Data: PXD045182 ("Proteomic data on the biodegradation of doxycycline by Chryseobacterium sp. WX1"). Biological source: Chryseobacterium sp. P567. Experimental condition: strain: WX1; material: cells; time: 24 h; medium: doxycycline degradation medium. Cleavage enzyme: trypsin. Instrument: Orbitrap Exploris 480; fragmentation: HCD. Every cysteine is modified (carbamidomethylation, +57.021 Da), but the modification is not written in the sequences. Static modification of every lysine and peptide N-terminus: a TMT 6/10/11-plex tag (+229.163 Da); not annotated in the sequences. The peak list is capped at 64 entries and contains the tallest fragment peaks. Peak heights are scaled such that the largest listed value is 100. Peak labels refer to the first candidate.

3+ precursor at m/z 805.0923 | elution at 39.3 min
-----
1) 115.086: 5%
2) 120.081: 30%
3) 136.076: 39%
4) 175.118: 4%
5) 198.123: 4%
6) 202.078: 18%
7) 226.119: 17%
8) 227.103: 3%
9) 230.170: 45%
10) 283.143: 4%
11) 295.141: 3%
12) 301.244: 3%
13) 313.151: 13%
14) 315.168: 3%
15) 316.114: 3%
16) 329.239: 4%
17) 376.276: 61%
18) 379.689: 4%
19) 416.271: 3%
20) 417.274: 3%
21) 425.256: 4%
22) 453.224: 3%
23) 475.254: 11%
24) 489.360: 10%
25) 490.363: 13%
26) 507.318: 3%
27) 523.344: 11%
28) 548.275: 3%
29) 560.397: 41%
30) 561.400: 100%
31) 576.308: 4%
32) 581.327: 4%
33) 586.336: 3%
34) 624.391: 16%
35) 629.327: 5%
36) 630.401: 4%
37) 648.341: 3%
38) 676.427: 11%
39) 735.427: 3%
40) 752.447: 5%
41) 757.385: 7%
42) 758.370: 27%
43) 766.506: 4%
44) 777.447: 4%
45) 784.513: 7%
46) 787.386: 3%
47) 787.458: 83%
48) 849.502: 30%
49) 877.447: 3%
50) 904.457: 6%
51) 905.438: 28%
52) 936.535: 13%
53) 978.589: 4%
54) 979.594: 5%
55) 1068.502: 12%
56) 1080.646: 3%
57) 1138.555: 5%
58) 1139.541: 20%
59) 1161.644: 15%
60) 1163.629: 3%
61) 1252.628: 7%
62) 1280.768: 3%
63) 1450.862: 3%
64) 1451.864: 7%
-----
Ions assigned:
y1: 376.276
intact tag: 230.170
imm. Y: 136.076
y5: 849.502
imm. F: 120.081
b6: 905.438
b5: 758.370
b8: 1139.541
PQ internal: 226.119
y3: 624.391
y8: 1161.644
PQS internal: 313.151
y6: 936.535
b7: 1068.502
y2: 523.344
b2: 475.254
b9: 1252.628
y4: 752.447
b4: 629.327
PQ-CO internal: 198.123
y8++: 581.327
y5++: 425.256
y4-NH3: 735.427
a6: 877.447
PQS-H2O internal: 295.141
Call: MNPGQ(deam)FYALPQSPQTFK (99%)
Intensity explained: 51%; Bond coverage: 13 of 16; Order not shown by the fragments: M1-N2, P3-G4, P10-Q11